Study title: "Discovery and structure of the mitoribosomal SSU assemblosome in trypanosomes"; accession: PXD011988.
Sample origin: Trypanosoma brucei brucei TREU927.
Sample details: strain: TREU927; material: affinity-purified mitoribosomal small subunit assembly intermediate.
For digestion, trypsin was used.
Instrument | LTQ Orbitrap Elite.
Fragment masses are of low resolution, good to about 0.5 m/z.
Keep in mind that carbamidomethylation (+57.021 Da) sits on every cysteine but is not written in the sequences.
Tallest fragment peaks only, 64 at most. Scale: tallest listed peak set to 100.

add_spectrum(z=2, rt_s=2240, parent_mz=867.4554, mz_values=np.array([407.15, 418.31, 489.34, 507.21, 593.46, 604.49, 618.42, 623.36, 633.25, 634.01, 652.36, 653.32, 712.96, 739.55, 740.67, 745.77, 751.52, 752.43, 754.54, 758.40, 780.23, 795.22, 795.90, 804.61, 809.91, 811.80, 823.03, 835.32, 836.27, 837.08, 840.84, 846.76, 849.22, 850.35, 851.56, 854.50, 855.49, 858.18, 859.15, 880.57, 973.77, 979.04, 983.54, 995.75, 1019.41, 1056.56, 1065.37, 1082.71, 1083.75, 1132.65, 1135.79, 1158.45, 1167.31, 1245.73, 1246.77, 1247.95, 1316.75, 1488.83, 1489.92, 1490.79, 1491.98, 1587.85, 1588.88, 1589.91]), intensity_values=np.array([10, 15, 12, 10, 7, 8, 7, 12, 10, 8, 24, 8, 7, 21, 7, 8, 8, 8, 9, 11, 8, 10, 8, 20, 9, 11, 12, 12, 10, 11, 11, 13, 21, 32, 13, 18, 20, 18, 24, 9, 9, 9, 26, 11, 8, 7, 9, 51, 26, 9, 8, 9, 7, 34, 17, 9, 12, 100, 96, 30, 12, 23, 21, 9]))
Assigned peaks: 418.31 [y4+], 489.34 [y5+], 652.36 [y6+], 751.52 [y7+], 880.57 [y8+], 754.54 [y13++], 739.55 [b6+], 854.50 [b7+], 983.54 [b8+], 1082.71 [b9+], 1245.73 [b10+], 1316.75 [b11+], 1488.83 [b13+], 1587.85 [b14+], 653.32 [y6+ 13C], 740.67 [b6+ 13C], 1083.75 [b9+ 13C], 1246.77 [b10+ 13C], 1489.92 [b13+ 13C], 1588.88 [b14+ 13C]
ID: LLNELRDEVYAGDVK
Confidence in the match: near certain, 99%
Modified residues: none
Monoisotopic mass: 1732.8996 Da
Matched intensity: 51%
Bonds covered: 9 of 14
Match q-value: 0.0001
Organism: Trypanosoma brucei
Neutral mass: 1732.896 Da
Order taken from the database: N3-R6, G12-D13